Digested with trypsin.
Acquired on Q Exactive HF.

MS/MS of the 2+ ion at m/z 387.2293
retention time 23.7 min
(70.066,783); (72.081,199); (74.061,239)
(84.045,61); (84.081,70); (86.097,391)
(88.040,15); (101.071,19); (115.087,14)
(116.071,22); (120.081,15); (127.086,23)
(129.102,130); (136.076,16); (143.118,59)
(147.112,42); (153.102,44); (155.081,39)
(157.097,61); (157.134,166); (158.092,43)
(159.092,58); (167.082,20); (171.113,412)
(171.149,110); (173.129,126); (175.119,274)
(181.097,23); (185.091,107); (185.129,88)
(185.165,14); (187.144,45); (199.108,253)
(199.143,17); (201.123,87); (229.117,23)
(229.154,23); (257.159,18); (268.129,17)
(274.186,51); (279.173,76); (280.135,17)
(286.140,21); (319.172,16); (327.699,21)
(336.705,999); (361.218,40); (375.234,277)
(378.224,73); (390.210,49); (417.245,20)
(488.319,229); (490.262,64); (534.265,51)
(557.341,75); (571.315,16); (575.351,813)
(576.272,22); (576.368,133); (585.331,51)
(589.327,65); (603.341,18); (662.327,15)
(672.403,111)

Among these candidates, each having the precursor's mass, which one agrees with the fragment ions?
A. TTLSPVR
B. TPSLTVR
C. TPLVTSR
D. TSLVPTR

Candidate B. The number of matched b and y ions is 4 for A, 9 for B, 5 for C and 3 for D.

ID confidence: 99%
Fragment annotation:
70.07,imm(P)
72.08,imm(V)
74.06,a1
86.10,imm(L/I)
157.10,internal PS-CO
158.09,y1-NH3
167.08,internal PS-H2O
171.11,a2
173.13,internal SL-CO
175.12,y1
181.10,b2-H2O
185.09,internal PS
199.11,b2
201.12,internal SL
257.16,y2-NH3
268.13,b3-H2O
274.19,y2
279.17,y5-H2O 2+
286.14,b3
327.70,y6-H2O 2+
336.71,y6 2+
375.23,y3
378.22,prec-H2O 2+
488.32,y4
557.34,y5-H2O
575.35,y5
672.40,y6